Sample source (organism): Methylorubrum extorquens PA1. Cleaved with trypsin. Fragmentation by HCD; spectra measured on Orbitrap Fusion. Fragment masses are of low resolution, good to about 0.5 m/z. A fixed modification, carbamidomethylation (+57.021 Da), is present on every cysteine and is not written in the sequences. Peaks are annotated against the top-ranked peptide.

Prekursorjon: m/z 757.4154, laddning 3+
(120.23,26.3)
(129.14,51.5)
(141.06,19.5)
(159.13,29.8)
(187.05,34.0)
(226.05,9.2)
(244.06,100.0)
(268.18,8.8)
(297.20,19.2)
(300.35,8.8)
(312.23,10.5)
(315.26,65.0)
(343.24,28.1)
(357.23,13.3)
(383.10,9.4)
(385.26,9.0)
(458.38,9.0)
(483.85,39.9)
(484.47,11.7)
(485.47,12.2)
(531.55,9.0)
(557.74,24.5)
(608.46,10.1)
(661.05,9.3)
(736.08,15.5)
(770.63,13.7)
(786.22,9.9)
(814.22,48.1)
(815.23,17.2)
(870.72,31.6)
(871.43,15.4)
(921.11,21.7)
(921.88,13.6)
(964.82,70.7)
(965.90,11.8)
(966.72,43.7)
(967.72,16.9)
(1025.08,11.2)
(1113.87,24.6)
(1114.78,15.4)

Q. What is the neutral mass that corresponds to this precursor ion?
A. (m/z − 1.00728) × 3 = 2269.224 Da.

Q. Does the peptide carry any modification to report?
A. The answer is no.

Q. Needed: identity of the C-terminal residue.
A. Lysine [K].

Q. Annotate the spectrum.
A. 485.47 -> y4 | 770.63 -> y7 | 966.72 -> y9 | 483.85 -> y9^2+ | 1113.87 -> y10 | 557.74 -> y10^2+ | 736.08 -> y13^2+ | 814.22 -> y15^2+ | 870.72 -> y16^2+ | 921.11 -> y17^2+ | 964.82 -> y18^2+ | 187.05 -> b2 | 343.24 -> b4 | 531.55 -> b6 | 458.38 -> b10^2+ | 129.14 -> y1-H2O | 159.13 -> a2 | 315.26 -> a4 | 244.06 -> b3 or y2 | 120.23 -> immonium F | 967.72 -> y9 isotope | 1114.78 -> y10 isotope

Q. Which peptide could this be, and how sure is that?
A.
1) GEGVSTLGVDIEFPVDAVIKPK 0.99

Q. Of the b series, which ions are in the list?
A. b2, b4, b6 and b10.

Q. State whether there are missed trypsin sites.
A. Missed sites: 0.

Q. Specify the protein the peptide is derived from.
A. Cell division topological specificity factor (minE, A9W265), residues 66 to 87.